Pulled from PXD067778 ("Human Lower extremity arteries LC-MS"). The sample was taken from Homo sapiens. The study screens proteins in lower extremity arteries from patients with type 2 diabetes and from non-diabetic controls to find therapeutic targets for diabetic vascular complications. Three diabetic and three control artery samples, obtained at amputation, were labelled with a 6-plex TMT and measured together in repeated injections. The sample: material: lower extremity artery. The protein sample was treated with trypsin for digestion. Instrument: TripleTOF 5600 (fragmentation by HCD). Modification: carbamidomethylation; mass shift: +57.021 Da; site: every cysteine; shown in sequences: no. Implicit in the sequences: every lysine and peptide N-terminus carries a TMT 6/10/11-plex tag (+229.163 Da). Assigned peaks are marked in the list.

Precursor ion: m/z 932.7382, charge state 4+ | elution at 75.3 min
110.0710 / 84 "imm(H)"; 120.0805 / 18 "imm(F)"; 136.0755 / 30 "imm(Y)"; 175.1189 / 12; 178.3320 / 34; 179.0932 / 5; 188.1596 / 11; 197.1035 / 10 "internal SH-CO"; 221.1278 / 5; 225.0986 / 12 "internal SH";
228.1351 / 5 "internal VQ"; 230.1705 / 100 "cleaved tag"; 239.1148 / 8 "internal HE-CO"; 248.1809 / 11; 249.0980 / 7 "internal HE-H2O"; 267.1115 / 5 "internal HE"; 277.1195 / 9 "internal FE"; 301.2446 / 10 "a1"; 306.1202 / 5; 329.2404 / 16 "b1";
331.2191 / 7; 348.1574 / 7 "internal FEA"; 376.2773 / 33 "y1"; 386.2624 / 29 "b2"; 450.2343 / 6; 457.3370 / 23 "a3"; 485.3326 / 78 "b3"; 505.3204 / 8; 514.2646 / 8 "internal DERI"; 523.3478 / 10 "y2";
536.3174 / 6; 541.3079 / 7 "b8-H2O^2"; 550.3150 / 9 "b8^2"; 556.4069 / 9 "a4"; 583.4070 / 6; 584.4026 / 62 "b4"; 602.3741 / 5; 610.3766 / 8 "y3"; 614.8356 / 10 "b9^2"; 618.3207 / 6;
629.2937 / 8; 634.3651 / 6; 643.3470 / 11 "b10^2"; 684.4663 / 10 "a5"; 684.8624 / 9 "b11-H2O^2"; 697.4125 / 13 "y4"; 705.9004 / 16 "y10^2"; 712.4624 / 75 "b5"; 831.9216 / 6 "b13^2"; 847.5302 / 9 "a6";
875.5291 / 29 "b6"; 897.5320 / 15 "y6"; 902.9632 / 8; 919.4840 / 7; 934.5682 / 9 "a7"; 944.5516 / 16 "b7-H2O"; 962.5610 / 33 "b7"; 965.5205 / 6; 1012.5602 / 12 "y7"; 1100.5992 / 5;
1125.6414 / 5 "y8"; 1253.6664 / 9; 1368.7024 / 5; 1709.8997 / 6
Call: VGVVQYSHEGTFEAIQLDDERIDSLSSFK
Confidence: very strong
Elemental formula: C160[13C]8H261N39[15N]2O54 | Theoretical neutral mass: 3726.9147 Da | Precursor error: +2.4 ppm | Share of listed intensity explained: 82% | Bond coverage: 19 of 28 | Source protein: Collagen alpha-2(VI) chain (COL6A2, P12110) | Position in protein: 660-688 | Neutral mass: 3726.924 Da | Stretches of unproven order: T11-E13, A14-D19, E20-R21, S24-L25